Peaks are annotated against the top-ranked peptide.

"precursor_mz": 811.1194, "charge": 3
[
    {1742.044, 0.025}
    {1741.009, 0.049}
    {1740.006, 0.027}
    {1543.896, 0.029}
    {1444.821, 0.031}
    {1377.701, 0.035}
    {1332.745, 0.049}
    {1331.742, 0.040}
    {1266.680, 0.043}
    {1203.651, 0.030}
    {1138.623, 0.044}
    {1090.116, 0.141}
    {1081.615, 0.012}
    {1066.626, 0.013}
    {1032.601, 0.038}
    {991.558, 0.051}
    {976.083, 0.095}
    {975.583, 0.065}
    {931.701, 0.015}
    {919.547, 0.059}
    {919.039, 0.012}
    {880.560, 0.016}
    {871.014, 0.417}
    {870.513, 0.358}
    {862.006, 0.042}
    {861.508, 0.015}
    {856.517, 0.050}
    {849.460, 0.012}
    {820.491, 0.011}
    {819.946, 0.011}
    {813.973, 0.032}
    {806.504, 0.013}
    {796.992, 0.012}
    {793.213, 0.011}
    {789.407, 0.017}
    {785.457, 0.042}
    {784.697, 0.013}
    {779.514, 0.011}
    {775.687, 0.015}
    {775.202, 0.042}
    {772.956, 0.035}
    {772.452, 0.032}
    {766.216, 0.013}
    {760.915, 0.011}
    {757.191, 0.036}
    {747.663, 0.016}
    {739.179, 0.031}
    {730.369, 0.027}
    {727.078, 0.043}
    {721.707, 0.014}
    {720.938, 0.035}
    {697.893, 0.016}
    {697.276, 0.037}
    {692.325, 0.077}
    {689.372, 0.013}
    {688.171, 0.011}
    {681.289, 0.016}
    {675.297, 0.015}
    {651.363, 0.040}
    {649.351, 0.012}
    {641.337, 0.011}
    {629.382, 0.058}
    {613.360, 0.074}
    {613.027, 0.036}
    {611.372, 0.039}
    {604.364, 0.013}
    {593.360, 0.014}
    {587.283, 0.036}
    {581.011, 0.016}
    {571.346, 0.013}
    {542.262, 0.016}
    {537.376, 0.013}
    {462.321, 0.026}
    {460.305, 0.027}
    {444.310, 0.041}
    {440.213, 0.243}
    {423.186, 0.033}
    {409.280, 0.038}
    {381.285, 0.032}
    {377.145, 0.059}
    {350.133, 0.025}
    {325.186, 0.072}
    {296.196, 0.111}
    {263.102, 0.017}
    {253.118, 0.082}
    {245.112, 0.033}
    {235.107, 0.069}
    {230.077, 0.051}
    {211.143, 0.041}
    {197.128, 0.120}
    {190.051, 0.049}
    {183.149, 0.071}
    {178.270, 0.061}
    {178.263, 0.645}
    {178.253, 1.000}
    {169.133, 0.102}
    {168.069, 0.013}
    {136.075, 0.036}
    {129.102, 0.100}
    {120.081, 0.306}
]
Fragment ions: 871.014 is b15(2+) M+1; 870.513 is b15(2+); 120.081 is imm(F); 440.213 is int. PIND; 1090.116 is b19(2+); 197.128 is b2; 296.196 is b3; 169.133 is a2; 976.083 is b17(2+) M+1; 253.118 is y2; 692.325 is y6; 325.186 is int. PIN; 235.107 is y2-H2O; 975.583 is b17(2+); 377.145 is int. NDF; 1741.009 is b15 M+1; 862.006 is b15-NH3(2+); 785.457 is b13(2+); 1032.601 is b18(2+); 409.280 is b4; 587.283 is int. PINDF; 720.938 is b12(2+); 813.973 is b14(2+); 381.285 is a4; 1740.006 is b15; 350.133 is y3-H2O; 880.560 is b8; 861.508 is b15-H2O(2+); 675.297 is y6-NH3; 537.376 is b5; 919.039 is b16(2+); 779.514 is b7
Suggested sequence: PVVIKNKTWKFVEGLPINDFS
Match probability: 0.99
PTMs: none; Calculated mass: 2430.3311 Da; Error: +2.2 ppm; Bond coverage: 14 of 20; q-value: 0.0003; Protein match: Malate dehydrogenase, cytoplasmic (MDH1, P40925); Position in protein: 289-309; Taxon: Homo sapiens; Residues whose order the peaks leave open: P1-V2, N6-K7, W9-V12, F20-S21

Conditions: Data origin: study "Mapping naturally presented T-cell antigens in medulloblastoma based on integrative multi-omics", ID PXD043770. Source organism: Homo sapiens. Data were acquired on peptides that had not been treated with a protease. Recorded with HCD fragmentation (instrument: Orbitrap Fusion Lumos).